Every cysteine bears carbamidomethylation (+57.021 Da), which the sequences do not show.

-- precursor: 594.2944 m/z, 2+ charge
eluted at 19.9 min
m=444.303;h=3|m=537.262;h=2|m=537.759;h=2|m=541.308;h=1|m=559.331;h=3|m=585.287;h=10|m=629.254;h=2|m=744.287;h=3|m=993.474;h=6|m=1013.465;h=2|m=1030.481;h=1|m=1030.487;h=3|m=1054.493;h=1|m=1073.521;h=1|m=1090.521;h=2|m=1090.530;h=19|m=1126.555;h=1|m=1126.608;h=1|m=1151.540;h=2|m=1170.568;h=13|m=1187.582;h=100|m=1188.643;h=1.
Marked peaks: 444.303 y3 +LRR | 559.331 y4 +D | 993.474 y8 | 1090.530 y9 +P | 629.254 b6 | 744.287 b7 +D | 1013.465 b9 +LR | 537.262 y9-NH3²⁺ | 585.287 p-H2O²⁺ | 1187.582 p | 537.759 y9-NH3²⁺ M+1
Possible sequences: {"PPMTSDDLRR": "firm, 99%"}
Elemental formula: C48H82N16O17S | Calculated monoisotopic mass: 1186.5765 Da | Error: -1.9 ppm | Intensity explained: 84% | Cleavages seen: 5 of 9 | Organism: Caulobacter vibrioides | Peptide ends: one end was not made by the enzyme | Residues whose order the peaks leave open: M3-D6, L8-R9

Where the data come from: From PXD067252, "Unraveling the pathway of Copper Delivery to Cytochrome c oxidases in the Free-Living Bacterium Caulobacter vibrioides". Taxon: Caulobacter vibrioides NA1000. Experimental condition: strain: NA1000; material: whole cells. Protease for the digest: trypsin. The experiment used timsTOF Pro as its mass spectrometer.